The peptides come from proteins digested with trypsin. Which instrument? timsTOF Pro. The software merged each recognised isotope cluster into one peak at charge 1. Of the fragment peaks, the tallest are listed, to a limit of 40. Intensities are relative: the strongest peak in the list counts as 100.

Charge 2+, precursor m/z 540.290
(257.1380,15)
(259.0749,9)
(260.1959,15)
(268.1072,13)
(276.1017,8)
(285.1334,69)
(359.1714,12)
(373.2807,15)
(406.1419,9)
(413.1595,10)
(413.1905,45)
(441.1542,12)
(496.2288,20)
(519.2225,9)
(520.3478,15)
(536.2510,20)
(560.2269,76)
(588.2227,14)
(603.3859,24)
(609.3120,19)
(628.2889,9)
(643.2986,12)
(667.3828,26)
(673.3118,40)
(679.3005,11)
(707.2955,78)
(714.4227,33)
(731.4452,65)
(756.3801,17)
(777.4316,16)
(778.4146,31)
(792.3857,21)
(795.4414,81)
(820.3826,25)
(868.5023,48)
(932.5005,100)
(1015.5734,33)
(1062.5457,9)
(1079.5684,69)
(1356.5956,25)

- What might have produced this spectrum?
  FHQM[+15.9949]FLLK
Chance of being right: 99%

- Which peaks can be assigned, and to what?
  932.50 -> y7+; 795.44 -> y6+; 707.30 -> b5+; 560.23 -> b4+; 1079.57 -> prec+; 285.13 -> b2+; 731.45 -> y6-CH4SO+; 868.50 -> y7-CH4SO+; 413.19 -> b3+; 778.41 -> y6-NH3+; 667.38 -> y5+; 820.38 -> b6+; 603.39 -> y5-CH4SO+; 792.39 -> a6+; 536.25 -> int(QM[+15.9949]FL); 496.23 -> b4-CH4SO+; 756.38 -> b6-CH4SO+; 520.35 -> y4+; 257.14 -> a2+; 373.28 -> y3+; 260.20 -> y2+; 643.30 -> b5-CH4SO+; 679.30 -> a5+; 413.16 -> int(HQM[+15.9949]); 276.10 -> int(QM[+15.9949])

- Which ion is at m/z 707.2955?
  mz=707.2955; ion=b5+; description=the first 5 residues (FHQMF), charge 1+

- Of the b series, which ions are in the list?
  b2, b3, b4, b5 and b6.

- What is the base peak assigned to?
  The ion observed at m/z 932.5005 is y7+. It represents the last 7 residues (HQMFLLK), charge 1+.